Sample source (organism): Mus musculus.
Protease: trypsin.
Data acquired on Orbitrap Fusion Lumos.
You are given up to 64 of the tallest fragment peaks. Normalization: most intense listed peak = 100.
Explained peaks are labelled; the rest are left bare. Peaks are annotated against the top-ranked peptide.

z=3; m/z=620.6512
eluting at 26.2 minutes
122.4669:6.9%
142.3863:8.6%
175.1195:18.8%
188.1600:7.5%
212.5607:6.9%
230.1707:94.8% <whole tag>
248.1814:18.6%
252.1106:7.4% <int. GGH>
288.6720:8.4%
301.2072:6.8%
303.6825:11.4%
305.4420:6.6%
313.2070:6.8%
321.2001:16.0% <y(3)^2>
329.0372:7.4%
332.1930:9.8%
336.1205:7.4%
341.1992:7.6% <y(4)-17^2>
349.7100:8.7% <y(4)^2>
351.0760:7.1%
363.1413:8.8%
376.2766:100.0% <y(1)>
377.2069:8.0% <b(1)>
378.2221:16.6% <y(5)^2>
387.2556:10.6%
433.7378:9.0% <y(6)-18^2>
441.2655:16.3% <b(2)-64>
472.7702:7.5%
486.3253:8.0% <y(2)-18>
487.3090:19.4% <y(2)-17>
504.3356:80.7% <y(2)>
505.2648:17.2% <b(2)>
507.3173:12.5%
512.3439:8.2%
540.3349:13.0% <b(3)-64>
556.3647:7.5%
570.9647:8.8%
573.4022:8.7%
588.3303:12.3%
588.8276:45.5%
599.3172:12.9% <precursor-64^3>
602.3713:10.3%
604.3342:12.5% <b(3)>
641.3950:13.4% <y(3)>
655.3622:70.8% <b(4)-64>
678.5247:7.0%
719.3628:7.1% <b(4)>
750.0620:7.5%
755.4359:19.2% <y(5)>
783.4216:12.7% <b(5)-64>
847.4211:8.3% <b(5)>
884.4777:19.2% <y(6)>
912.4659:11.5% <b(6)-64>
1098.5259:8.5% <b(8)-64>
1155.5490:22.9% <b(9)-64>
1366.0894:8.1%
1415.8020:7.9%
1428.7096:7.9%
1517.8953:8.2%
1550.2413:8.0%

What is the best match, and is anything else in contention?
[TMT6plex]-M[Oxidation]QVDQEEGGHQK[TMT6plex]
How sure: very strong, 99%